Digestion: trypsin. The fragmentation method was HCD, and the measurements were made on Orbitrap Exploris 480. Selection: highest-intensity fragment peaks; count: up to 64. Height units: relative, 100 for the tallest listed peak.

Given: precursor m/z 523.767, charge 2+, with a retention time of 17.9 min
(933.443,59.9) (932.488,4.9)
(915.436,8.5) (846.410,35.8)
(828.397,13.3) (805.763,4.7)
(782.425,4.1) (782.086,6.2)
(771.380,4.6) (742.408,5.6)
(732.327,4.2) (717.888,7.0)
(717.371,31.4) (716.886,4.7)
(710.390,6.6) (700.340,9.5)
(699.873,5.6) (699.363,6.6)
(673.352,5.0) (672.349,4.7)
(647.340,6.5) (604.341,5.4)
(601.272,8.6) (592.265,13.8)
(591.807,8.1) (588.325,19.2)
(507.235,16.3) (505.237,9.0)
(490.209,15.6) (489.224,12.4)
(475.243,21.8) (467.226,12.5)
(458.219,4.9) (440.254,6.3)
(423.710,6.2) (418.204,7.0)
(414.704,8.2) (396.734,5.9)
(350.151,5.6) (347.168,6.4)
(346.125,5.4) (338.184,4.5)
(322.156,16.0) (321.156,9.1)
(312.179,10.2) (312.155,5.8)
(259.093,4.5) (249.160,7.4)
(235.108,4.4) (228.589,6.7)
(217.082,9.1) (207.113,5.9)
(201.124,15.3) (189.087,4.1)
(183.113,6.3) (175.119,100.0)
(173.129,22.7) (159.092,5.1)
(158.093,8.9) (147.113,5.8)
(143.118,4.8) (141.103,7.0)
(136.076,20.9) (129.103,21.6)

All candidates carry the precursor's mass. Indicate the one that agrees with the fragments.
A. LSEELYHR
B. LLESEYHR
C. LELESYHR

Answer: A (LSEELYHR).

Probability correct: 99%
Ion assignments: {"175.119": "y1", "933.443": "y7", "846.410": "y6", "717.371": "y5", "173.129": "a2", "475.243": "y3", "136.076": "immonium Y", "588.325": "y4", "201.124": "b2", "828.397": "y6-H2O", "467.226": "y7++", "312.179": "y2", "700.340": "y5-NH3", "217.082": "internal-SE", "158.093": "y1-NH3", "915.436": "y7-H2O", "414.704": "y6-H2O++", "699.363": "y5-H2O", "183.113": "b2-H2O", "423.710": "y6++", "312.155": "b3-H2O", "346.125": "internal-SEE", "458.219": "y3-NH3", "259.093": "internal-EE", "189.087": "internal-SE-CO"}